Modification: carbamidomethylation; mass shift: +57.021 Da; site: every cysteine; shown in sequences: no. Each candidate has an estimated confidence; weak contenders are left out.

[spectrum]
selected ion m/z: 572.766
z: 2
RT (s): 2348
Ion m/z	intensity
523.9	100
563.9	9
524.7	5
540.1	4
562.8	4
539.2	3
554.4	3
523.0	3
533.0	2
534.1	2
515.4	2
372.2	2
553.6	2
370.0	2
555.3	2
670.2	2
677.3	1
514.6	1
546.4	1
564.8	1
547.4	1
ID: RSGS(+79.97)FQGAVR
Certainty: 35%
Competing matches: RS(+79.97)GSFQGAVR 25%; anything else 40%
Observed mass: 1143.517 Da
Peak identities under the best match: 523.9 prec-H3PO4^2+ | 563.9 prec-H2O^2+

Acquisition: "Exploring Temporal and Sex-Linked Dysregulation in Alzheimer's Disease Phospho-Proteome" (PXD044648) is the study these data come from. The analysed material came from Mus musculus. The sample: material: hippocampus; time: 9 months of age; extract: TiO2-enriched phosphopeptides. The sample was digested using trypsin. Fragmentation: CID; instrument: LTQ Orbitrap Elite. Fragments were measured at unit resolution, so match them within 0.5 m/z.